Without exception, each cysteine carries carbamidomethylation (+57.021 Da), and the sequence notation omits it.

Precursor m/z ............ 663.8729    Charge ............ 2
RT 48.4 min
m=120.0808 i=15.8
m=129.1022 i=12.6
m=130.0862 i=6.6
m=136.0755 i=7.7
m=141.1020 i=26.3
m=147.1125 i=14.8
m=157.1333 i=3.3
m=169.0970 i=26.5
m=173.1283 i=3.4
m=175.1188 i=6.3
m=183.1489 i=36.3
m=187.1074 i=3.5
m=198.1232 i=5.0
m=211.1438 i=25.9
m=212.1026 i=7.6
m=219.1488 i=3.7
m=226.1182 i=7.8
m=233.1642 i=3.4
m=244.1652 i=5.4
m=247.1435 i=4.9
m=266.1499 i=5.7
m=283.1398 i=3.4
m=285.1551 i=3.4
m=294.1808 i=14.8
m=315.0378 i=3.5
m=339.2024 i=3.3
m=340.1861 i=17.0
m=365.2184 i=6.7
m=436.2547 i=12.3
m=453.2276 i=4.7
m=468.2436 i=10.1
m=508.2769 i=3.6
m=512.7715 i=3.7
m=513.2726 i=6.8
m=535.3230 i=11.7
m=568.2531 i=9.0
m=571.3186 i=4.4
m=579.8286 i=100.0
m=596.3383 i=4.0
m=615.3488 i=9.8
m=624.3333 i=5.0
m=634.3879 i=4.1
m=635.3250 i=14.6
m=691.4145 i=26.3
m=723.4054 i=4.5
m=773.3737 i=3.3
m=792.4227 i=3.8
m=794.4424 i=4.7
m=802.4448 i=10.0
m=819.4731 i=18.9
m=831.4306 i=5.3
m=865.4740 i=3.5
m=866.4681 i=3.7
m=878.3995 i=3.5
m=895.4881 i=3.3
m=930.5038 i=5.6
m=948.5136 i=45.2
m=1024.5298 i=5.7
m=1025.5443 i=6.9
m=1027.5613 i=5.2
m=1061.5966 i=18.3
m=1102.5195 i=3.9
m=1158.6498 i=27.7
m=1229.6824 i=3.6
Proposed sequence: PAPLEQGVVAAFK (99%)
Chemical formula: C62H99N15O17 | Calculated monoisotopic mass: 1325.7343 Da | Error: -2.3 ppm | Explained intensity: 76% | Bond coverage: 12 of 12 | Protein match: Tigger transposable element-derived protein 5 (TIGD5, Q53EQ6) | Precursor neutral mass: 1325.731 Da
Peak annotations:
m=120.0808 i=15.8 "F immonium"
m=129.1022 i=12.6 "y(1)-H2O"
m=130.0862 i=6.6 "y(1)-NH3"
m=136.0755 i=7.7 "n/a"
m=141.1020 i=26.3 "a(2)"
m=147.1125 i=14.8 "y(1)"
m=157.1333 i=3.3 "n/a"
m=169.0970 i=26.5 "b(2)"
m=173.1283 i=3.4 "n/a"
m=175.1188 i=6.3 "n/a"
m=183.1489 i=36.3 "PL-CO internal"
m=187.1074 i=3.5 "n/a"
m=198.1232 i=5.0 "n/a"
m=211.1438 i=25.9 "PL internal"
m=212.1026 i=7.6 "n/a"
m=219.1488 i=3.7 "n/a"
m=226.1182 i=7.8 "n/a"
m=233.1642 i=3.4 "n/a"
m=244.1652 i=5.4 "n/a"
m=247.1435 i=4.9 "n/a"
m=266.1499 i=5.7 "b(3)"
m=283.1398 i=3.4 "n/a"
m=285.1551 i=3.4 "QGV internal"
m=294.1808 i=14.8 "y(2)"
m=315.0378 i=3.5 "n/a"
m=339.2024 i=3.3 "n/a"
m=340.1861 i=17.0 "PLE internal"
m=365.2184 i=6.7 "y(3)"
m=436.2547 i=12.3 "y(4)"
m=453.2276 i=4.7 "n/a"
m=468.2436 i=10.1 "PLEQ internal"
m=508.2769 i=3.6 "b(5)"
m=512.7715 i=3.7 "n/a"
m=513.2726 i=6.8 "n/a"
m=535.3230 i=11.7 "y(5)"
m=568.2531 i=9.0 "n/a"
m=571.3186 i=4.4 "y(11)-NH3^2"
m=579.8286 i=100.0 "y(11)^2"
m=596.3383 i=4.0 "n/a"
m=615.3488 i=9.8 "y(12)^2"
m=624.3333 i=5.0 "PLEQGV internal"
m=634.3879 i=4.1 "y(6)"
m=635.3250 i=14.6 "n/a"
m=691.4145 i=26.3 "y(7)"
m=723.4054 i=4.5 "n/a"
m=773.3737 i=3.3 "n/a"
m=792.4227 i=3.8 "b(8)"
m=794.4424 i=4.7 "n/a"
m=802.4448 i=10.0 "y(8)-NH3"
m=819.4731 i=18.9 "y(8)"
m=831.4306 i=5.3 "n/a"
m=865.4740 i=3.5 "n/a"
m=866.4681 i=3.7 "n/a"
m=878.3995 i=3.5 "n/a"
m=895.4881 i=3.3 "n/a"
m=930.5038 i=5.6 "y(9)-H2O"
m=948.5136 i=45.2 "y(9)"
m=1024.5298 i=5.7 "n/a"
m=1025.5443 i=6.9 "n/a"
m=1027.5613 i=5.2 "n/a"
m=1061.5966 i=18.3 "y(10)"
m=1102.5195 i=3.9 "n/a"
m=1158.6498 i=27.7 "y(11)"
m=1229.6824 i=3.6 "y(12)"

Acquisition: This one is from Homo sapiens. The fragmentation method was HCD.